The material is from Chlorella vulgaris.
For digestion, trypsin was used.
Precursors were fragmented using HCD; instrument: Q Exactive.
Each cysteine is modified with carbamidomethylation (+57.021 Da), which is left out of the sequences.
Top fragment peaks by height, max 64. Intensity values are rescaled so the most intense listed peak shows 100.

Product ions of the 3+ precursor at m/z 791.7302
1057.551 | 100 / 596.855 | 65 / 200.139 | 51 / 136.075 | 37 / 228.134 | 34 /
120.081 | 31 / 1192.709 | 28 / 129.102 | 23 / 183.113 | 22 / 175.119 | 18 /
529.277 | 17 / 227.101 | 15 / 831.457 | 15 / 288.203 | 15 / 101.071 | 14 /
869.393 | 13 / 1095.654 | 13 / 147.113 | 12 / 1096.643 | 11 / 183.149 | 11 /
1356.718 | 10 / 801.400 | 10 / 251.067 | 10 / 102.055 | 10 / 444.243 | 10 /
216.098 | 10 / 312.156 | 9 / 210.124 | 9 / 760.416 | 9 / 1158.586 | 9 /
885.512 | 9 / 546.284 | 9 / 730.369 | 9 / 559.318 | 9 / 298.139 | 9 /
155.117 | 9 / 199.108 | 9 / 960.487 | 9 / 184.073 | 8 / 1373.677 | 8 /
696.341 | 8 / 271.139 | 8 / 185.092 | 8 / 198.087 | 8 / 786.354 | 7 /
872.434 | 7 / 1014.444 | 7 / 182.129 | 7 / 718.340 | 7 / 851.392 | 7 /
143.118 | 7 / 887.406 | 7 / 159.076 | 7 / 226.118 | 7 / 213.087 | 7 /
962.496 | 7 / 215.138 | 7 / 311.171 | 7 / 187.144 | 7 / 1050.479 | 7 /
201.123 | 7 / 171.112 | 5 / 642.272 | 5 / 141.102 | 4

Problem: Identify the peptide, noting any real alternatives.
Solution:
- QVTGGDDLTINTTPEATIEELR [firm]

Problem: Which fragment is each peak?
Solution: 101.071: a1 | 102.055: imm E | 159.076: TG internal | 171.112: TP-CO internal | 175.119: y1 | 183.113: VT-H2O internal | 187.144: LT-CO internal | 198.087: NT-H2O internal | 199.108: TP internal | 200.139: a2 | 201.123: VT internal | 210.124: b2-H2O | 215.138: LT internal | 216.098: NT internal | 227.101: PE internal | 228.134: b2 | 288.203: y2 | 298.139: PEA internal | 311.171: b3-H2O | 312.156: b3-NH3 | 529.277: y9 2+ | 546.284: y4 | 760.416: y6 | 786.354: b8 | 831.457: y7 | 869.393: b9-H2O | 887.406: b9 | 960.487: y8 | 1057.551: y9 | 1158.586: y10 | 1373.677: y12